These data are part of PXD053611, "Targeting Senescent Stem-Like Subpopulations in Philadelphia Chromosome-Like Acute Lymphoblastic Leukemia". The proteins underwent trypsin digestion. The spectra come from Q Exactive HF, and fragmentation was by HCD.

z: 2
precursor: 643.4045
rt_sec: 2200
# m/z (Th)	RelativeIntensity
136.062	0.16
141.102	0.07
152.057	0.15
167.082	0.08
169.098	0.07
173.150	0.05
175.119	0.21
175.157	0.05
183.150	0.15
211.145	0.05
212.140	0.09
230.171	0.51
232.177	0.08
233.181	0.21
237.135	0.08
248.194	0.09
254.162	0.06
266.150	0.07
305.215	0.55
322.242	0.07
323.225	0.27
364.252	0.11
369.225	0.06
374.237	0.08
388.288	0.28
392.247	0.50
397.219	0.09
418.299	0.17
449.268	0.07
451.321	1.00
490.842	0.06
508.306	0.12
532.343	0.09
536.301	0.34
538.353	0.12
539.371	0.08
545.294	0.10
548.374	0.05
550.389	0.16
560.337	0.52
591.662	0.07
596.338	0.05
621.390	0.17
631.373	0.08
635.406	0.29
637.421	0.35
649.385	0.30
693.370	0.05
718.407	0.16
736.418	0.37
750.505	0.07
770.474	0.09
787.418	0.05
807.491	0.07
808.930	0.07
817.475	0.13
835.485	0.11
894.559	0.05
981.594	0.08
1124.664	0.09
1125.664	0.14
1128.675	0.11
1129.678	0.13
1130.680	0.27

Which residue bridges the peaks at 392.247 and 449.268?
Difference 57.021, in line with glycine (G) (residue mass 57.021).

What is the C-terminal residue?
Lysine (K).

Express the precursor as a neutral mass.
1284.794 Da, found by subtracting 1.00728 from the m/z and multiplying the difference by 2.

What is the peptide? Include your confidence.
[TMTpro]-SGSISVK[TMTpro] (confidence 99%)

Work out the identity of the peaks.
intact tag at 305.22, a_1 at 364.25, b_1 at 392.25, b_2 at 449.27, y_1 at 451.32, a_3 at 508.31, b_3 at 536.30, y_2 at 550.39, a_4 at 621.39, b_4-H2O at 631.37, y_3 at 637.42, b_4 at 649.39, b_5-H2O at 718.41, b_5 at 736.42, y_4 at 750.51, a_6 at 807.49, b_6-H2O at 817.48, b_6 at 835.49, y_6 at 894.56